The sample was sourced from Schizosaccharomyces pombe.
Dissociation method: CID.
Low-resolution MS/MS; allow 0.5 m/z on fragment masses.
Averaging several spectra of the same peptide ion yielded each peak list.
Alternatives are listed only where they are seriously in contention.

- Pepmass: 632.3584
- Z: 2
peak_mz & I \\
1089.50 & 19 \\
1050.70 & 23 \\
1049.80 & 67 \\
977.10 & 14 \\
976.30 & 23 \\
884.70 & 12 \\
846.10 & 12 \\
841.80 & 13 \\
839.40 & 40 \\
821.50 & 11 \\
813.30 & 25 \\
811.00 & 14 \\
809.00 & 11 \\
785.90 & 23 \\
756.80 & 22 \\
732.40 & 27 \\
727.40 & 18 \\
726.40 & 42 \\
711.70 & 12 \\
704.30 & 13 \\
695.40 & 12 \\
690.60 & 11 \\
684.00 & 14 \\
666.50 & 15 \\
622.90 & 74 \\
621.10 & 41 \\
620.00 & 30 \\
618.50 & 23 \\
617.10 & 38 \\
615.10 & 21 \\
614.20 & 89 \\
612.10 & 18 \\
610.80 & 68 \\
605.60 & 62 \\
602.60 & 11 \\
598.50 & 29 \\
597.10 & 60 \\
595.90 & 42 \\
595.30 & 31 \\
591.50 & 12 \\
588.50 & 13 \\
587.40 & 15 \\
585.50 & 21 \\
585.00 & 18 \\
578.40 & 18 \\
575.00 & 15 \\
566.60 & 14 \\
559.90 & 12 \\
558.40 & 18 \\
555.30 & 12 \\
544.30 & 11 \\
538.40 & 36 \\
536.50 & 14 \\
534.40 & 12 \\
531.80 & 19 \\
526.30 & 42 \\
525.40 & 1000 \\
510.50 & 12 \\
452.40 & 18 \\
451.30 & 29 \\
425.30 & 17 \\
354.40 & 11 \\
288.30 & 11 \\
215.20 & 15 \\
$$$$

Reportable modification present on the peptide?
No modification to report.

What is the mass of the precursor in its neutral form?
Neutral mass = 2 × (m/z − 1.00728) = 1262.702 Da.

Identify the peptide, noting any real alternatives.
1) DVPLLQFYLR - 99%

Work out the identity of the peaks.
451.30 [y(3)]; 525.40 [y(8)++]; 538.40 [b(5)]; 598.50 [y(4)]; 726.40 [y(5)]; 727.40 [y(5) isotope]; 813.30 [b(7)]; 839.40 [y(6)]; 1049.80 [y(8)]; 1050.70 [y(8) isotope]

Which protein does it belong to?
Multicopy suppressor of chk1 protein 1 (msc1, Q9UT79), residues 1283 to 1292.

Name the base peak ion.
The peak at m/z 525.40 comes from y(8)++, that is, the last 8 residues (PLLQFYLR), charge 2+.

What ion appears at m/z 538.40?
Ion: b(5). m/z: 538.40. Corresponds to the first 5 residues (DVPLL), charge 1+.